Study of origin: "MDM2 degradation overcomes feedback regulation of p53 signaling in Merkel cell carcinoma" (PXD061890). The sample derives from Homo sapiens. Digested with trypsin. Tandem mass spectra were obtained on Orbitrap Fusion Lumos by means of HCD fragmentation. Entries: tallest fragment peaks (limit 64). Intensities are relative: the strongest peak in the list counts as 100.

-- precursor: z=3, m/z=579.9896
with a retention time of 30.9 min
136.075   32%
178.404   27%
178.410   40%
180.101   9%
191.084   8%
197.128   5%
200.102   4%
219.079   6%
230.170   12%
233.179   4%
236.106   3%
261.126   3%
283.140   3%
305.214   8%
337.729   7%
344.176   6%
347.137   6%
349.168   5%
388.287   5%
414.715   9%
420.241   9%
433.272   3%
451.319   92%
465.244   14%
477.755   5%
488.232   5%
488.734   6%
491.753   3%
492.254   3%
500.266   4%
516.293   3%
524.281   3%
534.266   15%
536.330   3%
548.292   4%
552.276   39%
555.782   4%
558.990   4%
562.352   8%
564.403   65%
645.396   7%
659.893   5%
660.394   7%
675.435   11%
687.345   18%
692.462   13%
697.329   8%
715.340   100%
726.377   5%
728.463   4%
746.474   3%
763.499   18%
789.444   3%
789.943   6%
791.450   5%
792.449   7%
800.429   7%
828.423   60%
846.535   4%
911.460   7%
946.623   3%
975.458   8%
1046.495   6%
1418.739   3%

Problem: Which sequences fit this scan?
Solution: [TMTpro]-C[Carbamidomethyl]SYLM[Oxidation]AQLK[TMTpro] (very high, 99%)

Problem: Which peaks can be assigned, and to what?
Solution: 136.08 is immonium Y, 191.08 is int(M[Oxidation]A-CO), 200.10 is int(AQ), 219.08 is int(M[Oxidation]A), 261.13 is int(LM[Oxidation]), 305.21 is cleaved tag, 347.14 is int(M[Oxidation]AQ), 451.32 is y1, 465.24 is b1, 524.28 is a2, 534.27 is b2-H2O, 552.28 is b2, 564.40 is y2, 675.44 is y3-NH3, 687.35 is a3, 692.46 is y3, 697.33 is b3-H2O, 715.34 is b3, 746.47 is y4-NH3, 763.50 is y4, 800.43 is a4, 828.42 is b4, 846.54 is y5-CH4SO, 911.46 is b5-CH4SO, 975.46 is b5, 1046.50 is b6

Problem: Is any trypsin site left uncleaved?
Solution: None present.

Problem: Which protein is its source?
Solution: Trafficking protein particle complex subunit 11 (TRAPPC11, Q7Z392), residues 502 to 510.

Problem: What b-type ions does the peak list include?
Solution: b1, b2, b3, b4, b5 and b6.

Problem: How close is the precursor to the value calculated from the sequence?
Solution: The deviation from the calculated m/z of 579.9890 is +1.1 ppm.